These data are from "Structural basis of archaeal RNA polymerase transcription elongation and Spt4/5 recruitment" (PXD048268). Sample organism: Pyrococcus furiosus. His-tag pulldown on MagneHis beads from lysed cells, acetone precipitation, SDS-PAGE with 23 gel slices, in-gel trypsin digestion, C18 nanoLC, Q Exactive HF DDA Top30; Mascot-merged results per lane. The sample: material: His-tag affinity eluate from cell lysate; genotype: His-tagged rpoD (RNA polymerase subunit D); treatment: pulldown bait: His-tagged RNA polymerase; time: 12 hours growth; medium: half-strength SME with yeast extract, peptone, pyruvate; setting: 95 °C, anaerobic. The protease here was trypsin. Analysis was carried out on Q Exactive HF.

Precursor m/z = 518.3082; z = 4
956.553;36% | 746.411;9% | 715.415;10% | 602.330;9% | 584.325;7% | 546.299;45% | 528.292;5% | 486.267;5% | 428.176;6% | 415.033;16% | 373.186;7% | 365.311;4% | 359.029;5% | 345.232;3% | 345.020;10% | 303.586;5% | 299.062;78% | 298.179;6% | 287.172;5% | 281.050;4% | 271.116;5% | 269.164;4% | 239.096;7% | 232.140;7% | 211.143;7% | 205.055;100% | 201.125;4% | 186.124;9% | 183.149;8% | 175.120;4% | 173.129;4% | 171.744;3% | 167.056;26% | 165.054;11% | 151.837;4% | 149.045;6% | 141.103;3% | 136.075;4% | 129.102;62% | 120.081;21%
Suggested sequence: KTPAFGIITGKPLSIGGSLGR (0.90)
Theoretical neutral mass: 2069.1997 Da
Precursor error: +1.9 ppm
Explained intensity: 30%
Backbone bonds with an ion: 7 of 20
From protein: Glutamate dehydrogenase (gdhA, P80319)
Protein positions: 167-187
Neutral mass: 2069.204 Da
Stretches of unproven order: K1-G6, I8-K11, P12-L13, S14-I15, G16-L19
Marked peaks: {"175.120": "y1", "232.140": "y2", "546.299": "y6", "746.411": "y8", "956.553": "y10", "602.330": "b6", "715.415": "b7", "584.325": "b6-H2O", "287.172": "int TGK", "298.179": "int PLS", "373.186": "int PAFG", "486.267": "int PAFGI", "120.081": "Imm-F"}